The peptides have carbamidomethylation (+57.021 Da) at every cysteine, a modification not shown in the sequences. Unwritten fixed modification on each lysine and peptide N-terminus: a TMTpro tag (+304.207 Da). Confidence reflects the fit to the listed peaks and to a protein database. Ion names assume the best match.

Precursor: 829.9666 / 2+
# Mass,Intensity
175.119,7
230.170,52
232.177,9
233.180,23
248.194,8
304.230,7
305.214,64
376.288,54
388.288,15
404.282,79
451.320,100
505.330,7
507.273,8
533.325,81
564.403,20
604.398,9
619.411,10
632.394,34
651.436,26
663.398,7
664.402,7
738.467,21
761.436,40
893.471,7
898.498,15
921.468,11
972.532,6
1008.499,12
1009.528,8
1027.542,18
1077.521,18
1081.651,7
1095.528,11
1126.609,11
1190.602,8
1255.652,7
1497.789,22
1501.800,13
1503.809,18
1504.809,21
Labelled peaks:
- y1, 451.32
- b2, 533.33
- b1, 404.28
- intact tag, 305.21
- a1, 376.29
- b4, 761.44
- b3, 632.39
- y3, 651.44
- y4, 738.47
- y2, 564.40
- b7-H2O, 1077.52
- y6, 1027.54
- y5, 898.50
- b6, 1008.50
- b7, 1095.53
- b5, 921.47
- y7, 1126.61
- a3, 604.40
- b8-H2O, 1190.60
- y6-H2O, 1009.53
- y8, 1255.65
- a2, 505.33
- a5, 893.47
Ranking:
#1 VEVECSSLK (confidence 0.99)
Precursor mass error: -1.2 ppm
Cleavages seen: 8 of 8
Residues whose order the peaks leave open: none

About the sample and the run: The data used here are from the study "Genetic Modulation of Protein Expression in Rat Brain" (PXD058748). The sample originates from Rattus norvegicus. Recorded for this sample: material: whole brain. The enzyme used for digestion was trypsin. Acquisition: HCD on Orbitrap Fusion.